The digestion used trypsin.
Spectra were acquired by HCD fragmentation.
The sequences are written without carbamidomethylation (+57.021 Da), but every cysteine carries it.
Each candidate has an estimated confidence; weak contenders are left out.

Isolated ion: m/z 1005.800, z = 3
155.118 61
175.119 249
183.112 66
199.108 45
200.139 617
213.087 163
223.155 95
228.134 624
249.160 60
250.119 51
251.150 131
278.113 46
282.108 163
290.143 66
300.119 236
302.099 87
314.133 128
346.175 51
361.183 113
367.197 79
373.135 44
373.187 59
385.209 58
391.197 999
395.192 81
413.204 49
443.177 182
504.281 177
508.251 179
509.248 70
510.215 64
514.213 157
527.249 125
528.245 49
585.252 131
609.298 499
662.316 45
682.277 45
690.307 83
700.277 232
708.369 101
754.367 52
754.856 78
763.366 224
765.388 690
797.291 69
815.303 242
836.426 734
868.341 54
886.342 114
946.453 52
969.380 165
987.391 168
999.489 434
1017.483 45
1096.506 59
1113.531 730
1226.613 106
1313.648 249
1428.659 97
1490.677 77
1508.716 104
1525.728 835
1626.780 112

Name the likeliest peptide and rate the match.
NIYLPTDEAADDATPDSINYAGVTFADR
Conf.: confident

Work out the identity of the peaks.
y1 +R 175.12 | y2 +D 290.14 | y3 +A 361.18 | y4 +F 508.25 | y5 +T 609.30 | y6 +V 708.37 | y7 +G 765.39 | y8 +A 836.43 | y9 +Y 999.49 | y10 +N 1113.53 | y11 +I 1226.61 | y12 +S 1313.65 | y14 +PD 1525.73 | y14++ 763.37 | y15 +T 1626.78 | b2 +NI 228.13 | b3 +Y 391.20 | b4 +L 504.28 | b8 946.45 | b9 +A 1017.48 | b14 1490.68 | y6-NH3++ 346.18 | y10-NH3 1096.51 | y14-H2O++ 754.37 | y14-NH3++ 754.86 | b3-H2O 373.19 | a2 200.14 | int(PT) 199.11 | int(PD) 213.09 | int(NY-CO) 250.12 | int(NY) 278.11 | int(PDS-H2O) 282.11 | int(PDS) 300.12 | int(ADD) 302.10 | int(PTD) 314.13 | int(AADD) 373.14 | int(PDSI) 413.20 | int(PTDE) 443.18 | int(PTDEA) 514.21 | int(PDSIN) 527.25 | int(PTDEAA) 585.25 | int(PDSINY) 690.31

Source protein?
Uncharacterized protein (Bd2212, Q6ML11, Bdellovibrio bacteriovorus), residues 283 to 310.

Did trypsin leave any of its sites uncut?
None.